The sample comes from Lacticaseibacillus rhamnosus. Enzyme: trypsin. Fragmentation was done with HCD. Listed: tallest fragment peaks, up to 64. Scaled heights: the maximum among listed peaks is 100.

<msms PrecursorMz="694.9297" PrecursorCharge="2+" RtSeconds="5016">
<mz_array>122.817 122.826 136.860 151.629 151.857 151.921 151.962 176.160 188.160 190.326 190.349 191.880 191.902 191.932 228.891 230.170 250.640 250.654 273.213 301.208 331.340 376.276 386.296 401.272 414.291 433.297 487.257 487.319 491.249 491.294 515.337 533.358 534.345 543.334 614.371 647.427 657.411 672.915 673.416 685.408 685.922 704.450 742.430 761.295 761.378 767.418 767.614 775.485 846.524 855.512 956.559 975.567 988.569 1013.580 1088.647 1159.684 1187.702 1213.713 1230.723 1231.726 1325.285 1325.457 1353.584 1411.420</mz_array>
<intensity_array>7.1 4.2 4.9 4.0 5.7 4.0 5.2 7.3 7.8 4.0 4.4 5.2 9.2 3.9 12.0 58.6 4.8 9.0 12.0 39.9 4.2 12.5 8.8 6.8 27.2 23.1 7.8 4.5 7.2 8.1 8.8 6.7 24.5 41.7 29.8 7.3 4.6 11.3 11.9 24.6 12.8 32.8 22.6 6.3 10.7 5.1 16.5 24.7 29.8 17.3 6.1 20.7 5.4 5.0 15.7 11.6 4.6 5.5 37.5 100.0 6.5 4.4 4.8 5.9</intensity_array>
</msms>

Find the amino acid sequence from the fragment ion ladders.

The 2+ precursor ion, m/z 694.9297, has neutral mass 1387.845 Da.

y series read C-terminus first; origin at water plus a proton (19.018):
y1 376.276: +357.258 = K(+229.16)
y2 433.297: +57.021 = G
y3 534.345: +101.048 = T
y4 647.427: +113.082 = L/I
y5 704.450: +57.023 = G
y6 775.485: +71.035 = A
y7 846.524: +71.039 = A
y8 975.567: +129.043 = E
y9 1088.647: +113.080 = L/I
What is left from the last y ion to MH+: 300.21 = A with the terminal +229.16

b series (read from the N-terminus; start 1.007, a proton):
b1 301.208: +300.201 = A with the terminal +229.16
b2 414.291: +113.083 = L/I
b3 543.334: +129.043 = E
b4 614.371: +71.037 = A
b5 685.408: +71.037 = A
b6 742.430: +57.022 = G
b7 855.512: +113.082 = L/I
b8 956.559: +101.047 = T
b9 1013.580: +57.021 = G
Gap from the last b ion to MH+ - H2O: 357.26 = K(+229.16)

The matching sequence is (+229.16)-AIEAAGLTGK(+229.16), which has a calculated mass of 1387.844 Da. The mass differences alone cannot distinguish L from I.

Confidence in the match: 99%
Assigned peaks:
230.170  cleaved tag
273.213  a1
301.208  b1
376.276  y1
386.296  a2
414.291  b2
433.297  y2
515.337  a3
534.345  y3
543.334  b3
614.371  b4
647.427  y4
657.411  a5
685.408  b5
685.922  precursor-18^2
704.450  y5
742.430  b6
775.485  y6
846.524  y7
855.512  b7
956.559  b8
975.567  y8
1013.580  b9
1088.647  y9